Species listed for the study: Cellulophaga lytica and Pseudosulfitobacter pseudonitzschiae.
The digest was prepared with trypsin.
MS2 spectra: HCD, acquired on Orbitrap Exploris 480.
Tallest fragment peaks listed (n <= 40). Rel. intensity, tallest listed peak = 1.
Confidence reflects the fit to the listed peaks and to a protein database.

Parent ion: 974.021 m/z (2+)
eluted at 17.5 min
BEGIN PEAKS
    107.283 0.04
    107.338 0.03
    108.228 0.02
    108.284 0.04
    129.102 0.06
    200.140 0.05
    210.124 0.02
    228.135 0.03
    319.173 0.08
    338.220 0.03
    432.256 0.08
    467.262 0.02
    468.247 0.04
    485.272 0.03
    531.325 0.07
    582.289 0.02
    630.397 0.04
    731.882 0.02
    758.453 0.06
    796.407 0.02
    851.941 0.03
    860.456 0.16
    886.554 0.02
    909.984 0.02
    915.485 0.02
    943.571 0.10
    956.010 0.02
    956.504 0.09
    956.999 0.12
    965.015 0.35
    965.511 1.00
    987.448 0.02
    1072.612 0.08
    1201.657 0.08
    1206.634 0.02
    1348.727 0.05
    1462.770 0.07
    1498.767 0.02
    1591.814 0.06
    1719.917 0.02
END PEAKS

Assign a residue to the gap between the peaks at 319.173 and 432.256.
Spacing 113.083 -> leucine or isoleucine (L/I), residue mass 113.084.

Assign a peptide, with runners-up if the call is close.
1. QVKENFEEGKQVVISGR (confidence 99%)

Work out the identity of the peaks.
{"200.140": "a(2)", "210.124": "b(2)-H2O", "228.135": "b(2)", "319.173": "y(3)", "338.220": "b(3)-H2O", "432.256": "y(4)", "467.262": "b(4)-H2O", "468.247": "b(4)-NH3", "485.272": "b(4)", "531.325": "y(5)", "582.289": "b(5)-NH3", "630.397": "y(6)", "731.882": "y(13)^2+", "758.453": "y(7)", "796.407": "y(14)^2+", "851.941": "y(15)-NH3^2+", "860.456": "y(15)^2+", "886.554": "y(8)", "909.984": "y(16)^2+", "943.571": "y(9)", "965.015": "p-H2O^2+", "965.511": "p-NH3^2+", "987.448": "b(8)-NH3", "1072.612": "y(10)", "1201.657": "y(11)", "1348.727": "y(12)", "1462.770": "y(13)", "1498.767": "b(13)-NH3", "1591.814": "y(14)", "1719.917": "y(15)"}

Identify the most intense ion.
The peak at m/z 965.511 is the ion p-NH3^2+, which here means the whole peptide after loss of ammonia.

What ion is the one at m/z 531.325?
The m/z 531.325 peak is y(5), meaning the last 5 residues (VISGR), charge 1+.